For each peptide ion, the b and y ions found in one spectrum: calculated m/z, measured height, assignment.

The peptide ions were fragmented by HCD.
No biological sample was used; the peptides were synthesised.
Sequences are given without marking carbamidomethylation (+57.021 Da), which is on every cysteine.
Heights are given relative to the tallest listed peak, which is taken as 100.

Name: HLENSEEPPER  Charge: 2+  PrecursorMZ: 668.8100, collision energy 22
175.119	7	y(1)
251.150	97	b(2)
380.193	12	b(3)
401.214	2	y(3)
494.236	8	b(4)
498.267	95	y(4)
581.268	5	b(5)
600.281	14	y(10)²⁺
627.310	18	y(5)
710.310	14	b(6)
756.352	8	y(6)
839.353	80	b(7)
843.384	12	y(7)
957.427	23	y(8)
1086.470	100	y(9)
1162.501	7	b(10)
1199.554	24	y(10)

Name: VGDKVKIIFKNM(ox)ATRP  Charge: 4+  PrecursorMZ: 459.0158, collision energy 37
116.071	21	y(1)
157.097	11	b(2)
272.124	4	b(3)
272.172	15	y(2)
353.171	3	y(6)²⁺
370.737	4	b(7)²⁺
373.219	31	y(3)
400.219	100	b(4)
417.219	44	y(7)²⁺
444.257	60	y(4)
490.753	50	y(8)²⁺
499.287	24	b(5)
521.313	9	y(13)³⁺
547.295	27	y(9)²⁺
559.655	3	y(14)³⁺
573.331	5	b(15)³⁺
578.663	19	y(15)³⁺
591.292	28	y(5)
603.837	16	y(10)²⁺
627.382	16	b(6)
667.884	28	y(11)²⁺
705.335	78	y(6)
717.419	8	y(12)²⁺
833.430	28	y(7)
980.498	23	y(8)
1093.582	9	y(9)

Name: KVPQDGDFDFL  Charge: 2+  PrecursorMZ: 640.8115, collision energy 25
132.102	37	y(1)
228.171	34	b(2)
279.170	45	y(2)
394.197	4	y(3)
453.282	8	b(4)
501.730	10	b(9)²⁺
568.309	6	b(5)
575.264	28	b(10)²⁺
740.357	10	b(7)
887.426	10	b(8)
1002.453	100	b(9)
1053.452	37	y(9)
1149.521	34	b(10)

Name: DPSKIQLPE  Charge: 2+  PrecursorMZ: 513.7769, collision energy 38
148.060	2	y(1)
213.087	5	b(2)
245.113	100	y(2)
300.119	4	b(3)
358.197	3	y(3)
428.214	5	b(4)
440.250	1	b(8)²⁺
541.298	5	b(5)
669.357	7	b(6)
782.441	3	b(7)

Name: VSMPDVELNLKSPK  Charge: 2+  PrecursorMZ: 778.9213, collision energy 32
147.113	6	y(1)
187.108	13	b(2)
244.166	17	y(2)
331.198	16	y(3)
415.201	1	b(4)
459.293	3	y(4)
514.311	7	y(9)²⁺
571.824	6	y(10)²⁺
572.377	4	y(5)
620.351	100	y(11)²⁺
685.871	19	y(12)²⁺
729.387	4	y(13)²⁺
799.504	12	y(7)
928.546	19	y(8)
1027.615	12	y(9)
1142.642	12	y(10)
1239.694	51	y(11)
1370.735	2	y(12)
1457.767	2	y(13)